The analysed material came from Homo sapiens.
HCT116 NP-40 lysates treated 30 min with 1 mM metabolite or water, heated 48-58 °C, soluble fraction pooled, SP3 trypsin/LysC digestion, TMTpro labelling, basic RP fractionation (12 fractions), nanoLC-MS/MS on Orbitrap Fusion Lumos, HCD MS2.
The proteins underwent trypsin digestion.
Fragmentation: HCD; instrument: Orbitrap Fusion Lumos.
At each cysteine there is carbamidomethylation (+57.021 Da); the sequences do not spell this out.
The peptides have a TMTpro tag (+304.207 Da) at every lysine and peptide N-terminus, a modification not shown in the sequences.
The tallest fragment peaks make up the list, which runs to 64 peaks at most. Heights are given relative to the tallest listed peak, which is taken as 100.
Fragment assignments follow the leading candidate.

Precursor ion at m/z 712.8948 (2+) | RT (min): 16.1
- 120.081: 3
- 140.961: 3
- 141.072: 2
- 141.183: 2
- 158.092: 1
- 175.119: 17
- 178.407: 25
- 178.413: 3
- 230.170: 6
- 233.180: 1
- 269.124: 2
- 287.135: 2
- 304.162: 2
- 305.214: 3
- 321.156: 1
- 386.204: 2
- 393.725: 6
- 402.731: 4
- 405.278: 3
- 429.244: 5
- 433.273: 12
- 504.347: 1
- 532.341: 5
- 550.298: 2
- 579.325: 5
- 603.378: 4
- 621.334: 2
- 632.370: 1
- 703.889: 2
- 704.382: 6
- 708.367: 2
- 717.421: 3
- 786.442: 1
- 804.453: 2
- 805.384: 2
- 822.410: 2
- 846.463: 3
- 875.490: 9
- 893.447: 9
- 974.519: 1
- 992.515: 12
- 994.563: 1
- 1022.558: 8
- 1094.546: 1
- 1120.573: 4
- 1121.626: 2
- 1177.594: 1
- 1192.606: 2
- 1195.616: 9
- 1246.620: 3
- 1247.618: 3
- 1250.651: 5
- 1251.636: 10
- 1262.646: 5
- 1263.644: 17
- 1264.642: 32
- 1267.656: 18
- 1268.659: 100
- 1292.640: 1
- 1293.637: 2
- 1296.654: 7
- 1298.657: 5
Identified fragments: 120.081 immonium F, 158.092 y1-17, 175.119 y1, 287.135 y2-17, 304.162 y2, 305.214 cleaved tag, 386.204 y3-17, 405.278 a1, 433.273 b1, 504.347 a2, 532.341 b2, 550.298 y4, 603.378 b3, 621.334 y5, 703.889 p-18^2, 704.382 p-17^2, 708.367 y6, 717.421 b4, 786.442 b5-18, 804.453 b5, 805.384 y7-17, 822.410 y7, 875.490 b6, 893.447 y8, 992.515 y9, 994.563 a7, 1022.558 b7, 1121.626 b8
Peptide: QVANSAFVER, 99%
Modifications: only the fixed ones
Matched intensity: 29%
Bonds covered: 9 of 9
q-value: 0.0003
Neutral mass: 1423.775 Da
Peptide ends: one end was not made by the enzyme